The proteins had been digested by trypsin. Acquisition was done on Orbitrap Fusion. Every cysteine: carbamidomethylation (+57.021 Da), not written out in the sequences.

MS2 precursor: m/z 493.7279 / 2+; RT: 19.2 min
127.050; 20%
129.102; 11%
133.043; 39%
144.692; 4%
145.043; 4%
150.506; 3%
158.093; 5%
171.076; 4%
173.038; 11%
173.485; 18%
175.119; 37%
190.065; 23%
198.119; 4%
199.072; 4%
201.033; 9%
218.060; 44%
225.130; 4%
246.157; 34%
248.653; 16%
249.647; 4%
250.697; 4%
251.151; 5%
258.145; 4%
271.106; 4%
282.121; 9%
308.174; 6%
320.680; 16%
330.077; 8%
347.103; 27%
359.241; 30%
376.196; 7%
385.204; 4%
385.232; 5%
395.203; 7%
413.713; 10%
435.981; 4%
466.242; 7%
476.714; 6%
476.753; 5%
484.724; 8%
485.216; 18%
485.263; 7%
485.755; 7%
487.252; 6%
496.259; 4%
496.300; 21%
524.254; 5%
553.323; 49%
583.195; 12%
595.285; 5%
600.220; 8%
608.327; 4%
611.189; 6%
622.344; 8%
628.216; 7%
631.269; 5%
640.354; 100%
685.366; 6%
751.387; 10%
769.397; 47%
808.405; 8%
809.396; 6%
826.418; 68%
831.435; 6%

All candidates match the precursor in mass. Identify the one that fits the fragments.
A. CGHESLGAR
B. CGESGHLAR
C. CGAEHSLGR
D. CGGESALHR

B - CGESGHLAR.

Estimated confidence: very high
Annotation: 175.119 -> y1; 246.157 -> y2; 359.241 -> y3; 496.300 -> y4; 248.653 -> y4++; 553.323 -> y5; 640.354 -> y6; 320.680 -> y6++; 769.397 -> y7; 385.204 -> y7++; 826.418 -> y8; 413.713 -> y8++; 218.060 -> b2; 347.103 -> b3; 628.216 -> b6; 158.093 -> y1-NH3; 622.344 -> y6-H2O; 751.387 -> y7-H2O; 376.196 -> y7-H2O++; 808.405 -> y8-H2O; 809.396 -> y8-NH3; 133.043 -> a1; 190.065 -> a2; 600.220 -> a6; 484.724 -> precursor-H2O++; 485.216 -> precursor-NH3++; 251.151 -> int(HL); 282.121 -> int(SGH); 308.174 -> int(GHL); 395.203 -> int(SGHL)